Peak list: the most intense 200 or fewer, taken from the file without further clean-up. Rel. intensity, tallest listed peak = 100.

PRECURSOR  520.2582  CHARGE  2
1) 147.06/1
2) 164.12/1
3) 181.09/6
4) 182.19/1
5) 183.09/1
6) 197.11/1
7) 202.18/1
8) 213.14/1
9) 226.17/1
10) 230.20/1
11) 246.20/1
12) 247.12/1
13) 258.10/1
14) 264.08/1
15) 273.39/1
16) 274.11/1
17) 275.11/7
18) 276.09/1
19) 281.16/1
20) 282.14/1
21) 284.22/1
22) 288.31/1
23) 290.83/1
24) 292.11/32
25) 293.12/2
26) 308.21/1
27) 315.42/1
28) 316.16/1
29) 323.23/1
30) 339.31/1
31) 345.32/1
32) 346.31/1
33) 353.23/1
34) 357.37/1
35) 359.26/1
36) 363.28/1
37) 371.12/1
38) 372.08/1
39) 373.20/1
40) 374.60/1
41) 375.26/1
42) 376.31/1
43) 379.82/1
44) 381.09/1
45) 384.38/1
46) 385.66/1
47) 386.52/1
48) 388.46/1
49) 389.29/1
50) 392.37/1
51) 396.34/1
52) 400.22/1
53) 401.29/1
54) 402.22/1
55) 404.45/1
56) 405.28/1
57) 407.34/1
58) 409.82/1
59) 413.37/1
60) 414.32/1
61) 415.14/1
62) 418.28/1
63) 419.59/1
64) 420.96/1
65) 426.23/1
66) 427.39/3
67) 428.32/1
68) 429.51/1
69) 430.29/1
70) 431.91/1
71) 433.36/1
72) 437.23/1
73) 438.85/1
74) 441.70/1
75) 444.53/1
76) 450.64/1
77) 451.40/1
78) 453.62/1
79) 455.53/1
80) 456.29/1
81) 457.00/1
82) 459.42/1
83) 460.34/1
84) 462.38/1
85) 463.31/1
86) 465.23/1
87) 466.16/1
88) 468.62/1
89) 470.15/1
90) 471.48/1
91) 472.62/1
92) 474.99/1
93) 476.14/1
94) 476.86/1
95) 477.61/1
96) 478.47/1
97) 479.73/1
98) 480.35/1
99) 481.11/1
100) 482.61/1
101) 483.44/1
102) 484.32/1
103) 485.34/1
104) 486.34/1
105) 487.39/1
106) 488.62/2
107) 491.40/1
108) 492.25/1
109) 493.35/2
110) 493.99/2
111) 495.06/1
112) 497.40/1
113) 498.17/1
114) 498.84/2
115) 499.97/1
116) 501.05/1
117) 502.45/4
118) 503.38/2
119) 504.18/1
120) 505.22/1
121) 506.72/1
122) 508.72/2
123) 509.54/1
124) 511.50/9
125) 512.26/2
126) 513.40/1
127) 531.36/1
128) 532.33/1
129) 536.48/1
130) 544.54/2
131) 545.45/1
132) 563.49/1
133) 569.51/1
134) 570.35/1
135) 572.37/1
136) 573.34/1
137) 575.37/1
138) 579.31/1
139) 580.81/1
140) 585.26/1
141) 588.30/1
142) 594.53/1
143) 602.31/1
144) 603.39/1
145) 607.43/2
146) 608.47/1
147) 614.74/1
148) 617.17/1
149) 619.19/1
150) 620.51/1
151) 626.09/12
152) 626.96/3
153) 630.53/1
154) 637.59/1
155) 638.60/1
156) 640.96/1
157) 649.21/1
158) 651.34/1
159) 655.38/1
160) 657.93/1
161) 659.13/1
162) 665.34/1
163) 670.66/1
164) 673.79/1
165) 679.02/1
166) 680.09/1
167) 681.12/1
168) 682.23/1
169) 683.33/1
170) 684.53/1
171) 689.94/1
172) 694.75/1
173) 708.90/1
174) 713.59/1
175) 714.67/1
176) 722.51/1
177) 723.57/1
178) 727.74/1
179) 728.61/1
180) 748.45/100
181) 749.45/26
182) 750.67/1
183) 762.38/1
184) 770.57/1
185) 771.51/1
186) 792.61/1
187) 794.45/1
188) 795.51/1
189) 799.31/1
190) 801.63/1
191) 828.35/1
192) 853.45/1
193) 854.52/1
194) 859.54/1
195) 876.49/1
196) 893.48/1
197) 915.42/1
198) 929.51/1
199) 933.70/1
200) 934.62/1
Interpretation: YQPFEEVK
P(correct): 0.90
Modifications: none; Molecular formula: C49H70N10O15; Theoretical neutral mass: 1038.5022 Da; Share of listed intensity explained: 59%; Residues the ladder does not order: Y1-Q2, P3-K8
Matched peaks: b2-17 at 275.11; b2 at 292.11; parent-18^2 at 511.50; y6 at 748.45; y6+i at 749.45

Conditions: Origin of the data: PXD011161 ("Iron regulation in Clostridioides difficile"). The sample is from Clostridioides difficile 050-P50-2011. Experimental condition: material: cells (cytoplasmic proteome); genotype: wild type; treatment: high iron; dose: 15 µM iron; time: exponential growth phase; medium: Clostridium difficile minimal medium (CDMM). Digestion: trypsin. Instrument: LTQ Orbitrap Elite, CID. Expect fragment mass errors of up to 0.5 m/z.